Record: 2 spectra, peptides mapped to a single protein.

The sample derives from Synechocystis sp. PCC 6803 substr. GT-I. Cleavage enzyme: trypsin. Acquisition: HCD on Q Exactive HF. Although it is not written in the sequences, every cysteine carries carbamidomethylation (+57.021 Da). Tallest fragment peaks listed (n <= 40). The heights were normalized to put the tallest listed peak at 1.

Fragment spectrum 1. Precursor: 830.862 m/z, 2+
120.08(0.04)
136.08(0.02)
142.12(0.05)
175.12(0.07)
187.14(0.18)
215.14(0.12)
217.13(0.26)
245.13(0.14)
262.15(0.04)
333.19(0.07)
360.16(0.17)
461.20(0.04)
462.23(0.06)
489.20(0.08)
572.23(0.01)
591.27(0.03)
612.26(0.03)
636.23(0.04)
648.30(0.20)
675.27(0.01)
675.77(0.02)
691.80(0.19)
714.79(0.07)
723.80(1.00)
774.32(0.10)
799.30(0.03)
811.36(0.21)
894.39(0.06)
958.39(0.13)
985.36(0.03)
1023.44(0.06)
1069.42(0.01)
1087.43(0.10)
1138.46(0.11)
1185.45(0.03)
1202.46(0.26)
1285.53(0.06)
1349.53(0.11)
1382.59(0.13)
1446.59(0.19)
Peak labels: 723.80 y12^2, 1202.46 y10, 217.13 internal PF-CO, 811.36 y7, 648.30 y6, 1446.59 y12, 691.80 y12-CH4SO^2, 187.14 a2, 360.16 internal PFD, 245.13 internal PF, 958.39 y8, 1382.59 y12-CH4SO, 215.14 b2, 1138.46 y10-CH4SO, 1349.53 y11, 1087.43 y9, 774.32 y13^2, 489.20 internal PFDE, 714.79 y12-H2O^2, 175.12 y1, 333.19 y3, 1285.53 y11-CH4SO, 1023.44 y9-CH4SO, 462.23 y4, 894.39 y8-CH4SO, 120.08 immonium F, 461.20 internal TPFD, 636.23 internal PFDEM(ox), 262.15 y2, 799.30 internal PFDEM(ox)Y, 591.27 y5, 1185.45 y10-NH3, 136.08 immonium Y, 1069.42 y9-H2O, 675.27 y11^2
Match: ITPFDEM(ox)YGEEASR - 99%

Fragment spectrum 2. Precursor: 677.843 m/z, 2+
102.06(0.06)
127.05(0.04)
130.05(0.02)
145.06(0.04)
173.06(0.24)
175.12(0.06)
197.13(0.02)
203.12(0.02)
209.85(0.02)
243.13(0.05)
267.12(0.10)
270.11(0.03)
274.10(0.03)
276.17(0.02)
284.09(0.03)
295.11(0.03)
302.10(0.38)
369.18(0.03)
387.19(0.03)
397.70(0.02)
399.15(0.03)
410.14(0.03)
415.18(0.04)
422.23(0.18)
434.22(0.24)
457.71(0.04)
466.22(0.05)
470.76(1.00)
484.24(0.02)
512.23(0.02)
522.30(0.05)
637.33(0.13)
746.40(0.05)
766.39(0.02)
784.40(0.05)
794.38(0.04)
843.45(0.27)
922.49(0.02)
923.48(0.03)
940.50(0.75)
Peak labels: 470.76 y9^2, 940.50 y9, 302.10 b3, 843.45 y8, 173.06 b2, 422.23 y8^2, 102.06 immonium E, 175.12 y1, 243.13 internal EL, 746.40 y7, 145.06 a2, 415.18 b4, 284.09 b3-H2O, 387.19 a4, 923.48 y9-NH3, 274.10 a3, 484.24 a5, 512.23 b5
Match: GDELPPGANMVVR - 99%

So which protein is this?
DNA-directed RNA polymerase subunit beta (rpoB, P77965).

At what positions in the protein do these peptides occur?
GDELPPGANMVVR (795-807), ITPFDEMYGEEASR (886-899).

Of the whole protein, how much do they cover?
27 out of 1102 residues (2%).